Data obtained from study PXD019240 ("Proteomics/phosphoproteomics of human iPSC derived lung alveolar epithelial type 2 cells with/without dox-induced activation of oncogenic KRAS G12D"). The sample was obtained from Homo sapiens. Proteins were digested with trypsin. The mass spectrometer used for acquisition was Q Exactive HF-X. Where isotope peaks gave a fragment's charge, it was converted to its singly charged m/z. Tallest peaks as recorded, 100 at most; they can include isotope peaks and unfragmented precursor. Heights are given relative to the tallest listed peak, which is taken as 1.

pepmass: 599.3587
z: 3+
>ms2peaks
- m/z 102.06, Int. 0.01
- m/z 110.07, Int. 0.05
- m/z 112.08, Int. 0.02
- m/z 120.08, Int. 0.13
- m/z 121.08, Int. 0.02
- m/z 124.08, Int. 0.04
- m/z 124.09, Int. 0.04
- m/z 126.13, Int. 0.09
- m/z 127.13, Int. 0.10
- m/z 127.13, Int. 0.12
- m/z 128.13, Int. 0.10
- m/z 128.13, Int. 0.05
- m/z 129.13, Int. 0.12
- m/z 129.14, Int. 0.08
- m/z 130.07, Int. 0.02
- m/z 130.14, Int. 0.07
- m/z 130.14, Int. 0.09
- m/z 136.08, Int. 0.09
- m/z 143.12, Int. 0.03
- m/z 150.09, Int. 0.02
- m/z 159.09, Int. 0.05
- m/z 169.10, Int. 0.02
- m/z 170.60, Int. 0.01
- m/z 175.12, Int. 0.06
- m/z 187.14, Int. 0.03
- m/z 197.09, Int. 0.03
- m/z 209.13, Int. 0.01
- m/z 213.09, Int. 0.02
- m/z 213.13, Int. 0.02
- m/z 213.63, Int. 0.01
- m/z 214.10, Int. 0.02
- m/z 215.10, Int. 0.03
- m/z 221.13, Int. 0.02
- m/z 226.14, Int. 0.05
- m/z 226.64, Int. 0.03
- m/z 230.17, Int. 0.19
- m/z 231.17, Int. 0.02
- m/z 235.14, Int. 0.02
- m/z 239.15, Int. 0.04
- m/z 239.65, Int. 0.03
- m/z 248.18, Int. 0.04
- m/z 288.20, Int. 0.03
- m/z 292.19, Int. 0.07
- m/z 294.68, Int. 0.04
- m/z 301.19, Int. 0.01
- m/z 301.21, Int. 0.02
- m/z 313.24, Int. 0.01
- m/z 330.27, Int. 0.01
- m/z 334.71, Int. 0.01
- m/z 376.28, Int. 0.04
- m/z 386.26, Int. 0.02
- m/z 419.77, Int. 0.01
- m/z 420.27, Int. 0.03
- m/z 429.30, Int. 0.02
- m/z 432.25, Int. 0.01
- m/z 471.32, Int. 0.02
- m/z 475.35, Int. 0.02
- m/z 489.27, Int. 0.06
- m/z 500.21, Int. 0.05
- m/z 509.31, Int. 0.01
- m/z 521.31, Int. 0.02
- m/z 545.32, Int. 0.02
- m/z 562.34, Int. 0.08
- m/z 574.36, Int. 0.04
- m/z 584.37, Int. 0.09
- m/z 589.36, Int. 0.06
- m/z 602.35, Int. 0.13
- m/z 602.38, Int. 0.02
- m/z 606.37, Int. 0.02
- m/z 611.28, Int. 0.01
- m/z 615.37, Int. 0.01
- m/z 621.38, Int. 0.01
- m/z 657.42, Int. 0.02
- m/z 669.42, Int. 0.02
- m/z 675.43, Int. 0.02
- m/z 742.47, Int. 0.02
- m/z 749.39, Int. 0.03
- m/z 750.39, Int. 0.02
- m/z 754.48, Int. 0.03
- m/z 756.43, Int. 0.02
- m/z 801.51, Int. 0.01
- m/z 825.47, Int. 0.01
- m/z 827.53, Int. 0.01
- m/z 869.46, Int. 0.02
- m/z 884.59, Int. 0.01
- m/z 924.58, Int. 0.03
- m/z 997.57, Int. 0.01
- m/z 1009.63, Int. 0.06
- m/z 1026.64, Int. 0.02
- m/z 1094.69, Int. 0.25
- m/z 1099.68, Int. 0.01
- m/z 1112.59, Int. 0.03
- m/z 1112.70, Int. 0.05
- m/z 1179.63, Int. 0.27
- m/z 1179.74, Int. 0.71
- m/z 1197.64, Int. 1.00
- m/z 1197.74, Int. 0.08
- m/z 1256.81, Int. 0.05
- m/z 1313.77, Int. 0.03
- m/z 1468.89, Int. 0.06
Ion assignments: 126.13 -> tag reporter, 127.13 -> tag reporter, 127.13 -> tag reporter, 128.13 -> tag reporter, 128.13 -> tag reporter, 129.13 -> tag reporter, 129.14 -> tag reporter, 130.14 -> tag reporter, 130.14 -> tag reporter, 159.09 -> imm W, 175.12 -> y1, 197.09 -> b2-H2O, 215.10 -> b2, 230.17 -> intact tag, 231.17 -> intact tag isotope, 1256.81 -> y8, 1468.89 -> y10
What it could be:
1. [+42.0106]-ATIPDWK[+229.1629]LQLLAR, fairly confident, 90%
Modifications: acetylation on the N-terminus and a TMT 6/10/11-plex tag on K7
Theoretical neutral mass: 1795.0559 Da
Bonds covered: 4 of 12
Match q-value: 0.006
Protein's organism: Homo sapiens
Precursor neutral mass: 1795.054 Da